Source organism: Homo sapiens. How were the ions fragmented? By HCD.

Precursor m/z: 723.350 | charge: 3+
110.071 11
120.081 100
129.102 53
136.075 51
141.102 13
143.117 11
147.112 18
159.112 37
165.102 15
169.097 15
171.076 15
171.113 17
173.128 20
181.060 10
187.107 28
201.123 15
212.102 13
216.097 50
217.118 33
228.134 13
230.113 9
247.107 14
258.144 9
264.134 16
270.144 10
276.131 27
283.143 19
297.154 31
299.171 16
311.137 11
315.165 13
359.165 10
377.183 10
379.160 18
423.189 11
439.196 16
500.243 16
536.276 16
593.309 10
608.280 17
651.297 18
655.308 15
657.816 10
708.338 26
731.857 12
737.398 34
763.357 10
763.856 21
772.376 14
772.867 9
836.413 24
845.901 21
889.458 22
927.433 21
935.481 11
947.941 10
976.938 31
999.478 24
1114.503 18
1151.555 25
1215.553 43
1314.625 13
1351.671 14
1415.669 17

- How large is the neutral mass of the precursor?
  First m/z − 1.00728, then × 3: 2167.028 Da.

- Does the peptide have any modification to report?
  Yes, record oxidation on M16.

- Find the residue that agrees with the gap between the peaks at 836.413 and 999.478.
  The residue matching the gap of 163.065 is tyrosine (Y), residue mass 163.063.

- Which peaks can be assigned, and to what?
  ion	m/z
imm. F	120.081
y1-H2O	129.102
imm. Y	136.075
int SQ	216.097
y10	1215.553
a2	159.112
b3-H2O	297.154
b2	187.107
int FQ	276.131
y12^2	708.338
y10-CH4SO	1151.555
y8	999.478
y7	836.413
y14^2	845.901
y15^2	927.433
y13-NH3^2	763.856
int TV-CO	173.128
int YF-CO	283.143
y9	1114.503
y5	651.297
y1	147.112
int SQY	379.160
y10^2	608.280
y12	1415.669
y8^2	500.243
y4	536.276
int QYF	439.196
b2-H2O	169.097
int TV	201.123
y12-CH4SO	1351.671
int QT-H2O	212.102
b3	315.165
y11	1314.625
int YF	311.137
y3	423.189
y8-CH4SO	935.481
int FQT	377.183
y11^2	657.816
y13-H2O^2	763.357
y2-H2O	258.144
int QT	230.113

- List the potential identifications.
  VSQYFQTVTDYGKDLM(+15.99)EK
Conf.: fairly high, 90%